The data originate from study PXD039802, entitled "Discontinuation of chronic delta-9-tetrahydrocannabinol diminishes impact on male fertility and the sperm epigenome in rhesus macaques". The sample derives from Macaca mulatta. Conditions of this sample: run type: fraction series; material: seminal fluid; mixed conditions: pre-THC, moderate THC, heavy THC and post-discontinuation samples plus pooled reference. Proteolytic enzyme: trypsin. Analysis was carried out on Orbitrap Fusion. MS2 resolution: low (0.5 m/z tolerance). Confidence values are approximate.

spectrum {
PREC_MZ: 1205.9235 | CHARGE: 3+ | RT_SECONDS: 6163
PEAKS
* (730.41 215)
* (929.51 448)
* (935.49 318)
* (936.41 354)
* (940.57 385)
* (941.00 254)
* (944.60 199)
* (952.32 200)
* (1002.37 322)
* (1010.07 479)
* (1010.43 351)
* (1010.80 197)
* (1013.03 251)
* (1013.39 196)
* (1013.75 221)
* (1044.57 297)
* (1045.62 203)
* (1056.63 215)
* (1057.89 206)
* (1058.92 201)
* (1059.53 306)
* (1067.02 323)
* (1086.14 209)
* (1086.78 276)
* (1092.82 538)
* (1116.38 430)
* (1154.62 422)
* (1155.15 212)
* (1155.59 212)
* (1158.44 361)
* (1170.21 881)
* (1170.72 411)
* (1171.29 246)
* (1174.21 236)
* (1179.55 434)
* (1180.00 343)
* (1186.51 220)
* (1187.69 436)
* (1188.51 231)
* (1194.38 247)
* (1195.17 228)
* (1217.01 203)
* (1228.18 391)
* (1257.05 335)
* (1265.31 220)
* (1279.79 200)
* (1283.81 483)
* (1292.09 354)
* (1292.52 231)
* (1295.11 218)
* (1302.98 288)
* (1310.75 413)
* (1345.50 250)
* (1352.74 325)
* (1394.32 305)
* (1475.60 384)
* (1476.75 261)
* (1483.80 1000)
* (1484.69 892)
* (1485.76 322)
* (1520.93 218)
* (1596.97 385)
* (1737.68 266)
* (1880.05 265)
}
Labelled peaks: y5 929.51; y6 1044.57; y8 1186.51; y11 1483.80; y12 1596.97; y15 1880.05; y15^2 940.57; b6 1002.37; b10^2 730.41; b14^2 952.32; b15^2 1010.07; b18^2 1158.44; y6 isotope 1045.62; y11 isotope 1484.69
Sequences that fit:
- [TMTpro]-SHC[Carbamidomethyl]LAEVENDEM[Oxidation]PADLPSLAADYVESK[TMTpro] picked at isotope +1	likely, 75%
- another sequence or form	long shot, 25%
Precursor neutral mass: 3614.749 Da (M+1 peak)